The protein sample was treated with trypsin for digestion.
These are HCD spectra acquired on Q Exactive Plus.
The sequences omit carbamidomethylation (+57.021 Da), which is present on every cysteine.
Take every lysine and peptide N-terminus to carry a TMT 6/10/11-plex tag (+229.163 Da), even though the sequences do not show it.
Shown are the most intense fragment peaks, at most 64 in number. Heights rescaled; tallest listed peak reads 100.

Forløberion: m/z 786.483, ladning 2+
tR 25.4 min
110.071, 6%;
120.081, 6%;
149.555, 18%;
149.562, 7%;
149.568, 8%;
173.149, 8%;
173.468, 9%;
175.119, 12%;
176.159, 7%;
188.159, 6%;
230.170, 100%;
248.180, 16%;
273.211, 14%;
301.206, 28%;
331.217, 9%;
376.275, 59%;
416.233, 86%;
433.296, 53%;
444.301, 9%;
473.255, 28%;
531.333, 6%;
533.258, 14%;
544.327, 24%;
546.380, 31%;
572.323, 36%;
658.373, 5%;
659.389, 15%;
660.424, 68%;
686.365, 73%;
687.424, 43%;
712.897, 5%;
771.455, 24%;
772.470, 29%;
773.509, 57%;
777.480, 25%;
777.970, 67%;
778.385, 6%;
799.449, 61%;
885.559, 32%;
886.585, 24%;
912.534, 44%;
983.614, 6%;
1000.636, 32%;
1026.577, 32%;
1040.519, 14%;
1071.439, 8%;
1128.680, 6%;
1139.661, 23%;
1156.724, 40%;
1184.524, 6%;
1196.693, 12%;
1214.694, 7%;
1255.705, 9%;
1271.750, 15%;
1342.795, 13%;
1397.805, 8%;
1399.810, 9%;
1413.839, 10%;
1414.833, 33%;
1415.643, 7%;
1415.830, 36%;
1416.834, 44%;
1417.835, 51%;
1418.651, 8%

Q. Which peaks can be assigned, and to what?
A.
y_1	376.275
y_2	433.296
y_3	546.380
y_4	660.424
y_5	773.509
y_6	886.585
y_7	1000.636
y_9	1156.724
y_10	1271.750
b_1	301.206
b_2	416.233
b_3	473.255
b_4	572.323
b_5	686.365
b_6	799.449
b_7	912.534
b_8	1026.577
b_9	1139.661
y_7-NH3	983.614
a_1	273.211
a_4	544.327
a_5	658.373
a_6	771.455
parent-H2O++	777.480
parent-NH3++	777.970
tag ion	230.170

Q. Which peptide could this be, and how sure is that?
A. ADGVNIINLGK (prob. 0.90)

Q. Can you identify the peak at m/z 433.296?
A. m/z 433.296 corresponds to y_2, i.e. the last 2 residues (GK), charge 1+.